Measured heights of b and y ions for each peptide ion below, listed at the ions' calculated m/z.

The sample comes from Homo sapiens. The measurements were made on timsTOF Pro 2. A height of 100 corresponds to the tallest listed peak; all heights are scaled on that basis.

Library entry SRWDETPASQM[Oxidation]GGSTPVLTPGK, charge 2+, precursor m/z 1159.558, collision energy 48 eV
301.1870 60 y3
545.2466 62 b4
674.2892 5 b5
711.4399 46 y7
775.3369 65 b6
1013.5626 21 y11
1160.5980 100 y12

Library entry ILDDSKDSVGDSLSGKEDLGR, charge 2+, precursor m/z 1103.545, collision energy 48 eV
345.2245 100 y3
460.2514 53 y4
589.2940 26 y5
672.3563 34 b6
861.4424 34 y8
874.4152 17 b8
1030.5051 21 b10
1233.6069 13 y12
1345.6482 31 b13

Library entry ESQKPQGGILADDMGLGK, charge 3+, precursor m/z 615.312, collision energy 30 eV
345.1405 24 b3
374.2398 62 y4
460.2313 98 y9++
463.2405 47 b9++
505.2803 81 y5
516.7733 47 y10++
620.3073 60 y6
735.3342 92 y7
806.3713 100 y8
812.3897 40 b8
814.4272 36 y16++
857.9432 24 y17++
919.4553 68 y9
925.4738 36 b9
1038.5579 24 b10
1371.6937 8 y14

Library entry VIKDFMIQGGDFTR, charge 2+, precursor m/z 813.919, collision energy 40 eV
423.2350 10 y3
456.2816 42 b4
595.2834 40 y5
603.3501 46 b5
652.3049 48 y6
734.3906 36 b6
780.3635 100 y7
847.4746 31 b7
893.4476 64 y8
975.5332 56 b8
1024.4880 77 y9
1171.5564 33 y10
1204.6030 42 b11
1286.5834 16 y11

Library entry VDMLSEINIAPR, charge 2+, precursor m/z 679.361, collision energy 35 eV
215.1026 23 b2
272.1717 26 y2
343.2088 24 y3
346.1431 55 b3
456.2929 16 y4
459.2272 36 b4
546.2592 12 b5
570.3358 57 y5
675.3018 18 b6
683.4199 38 y6
788.3859 11 b7
812.4625 30 y7
899.4945 100 y8
902.4288 19 b8
1012.5786 14 y9
1015.5129 19 b9
1143.6190 13 y10
1258.6460 12 y11

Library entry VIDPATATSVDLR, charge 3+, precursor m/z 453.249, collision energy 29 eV
288.2030 63 y2
328.1867 42 b3
403.2299 71 y3
425.2395 55 b4
496.2766 36 b5
502.2984 31 y4
589.3304 50 y5
597.3243 51 b6
668.3614 38 b7
690.3781 100 y6
761.4152 46 y7
862.4629 33 y8
933.5000 60 y9
955.5095 23 b10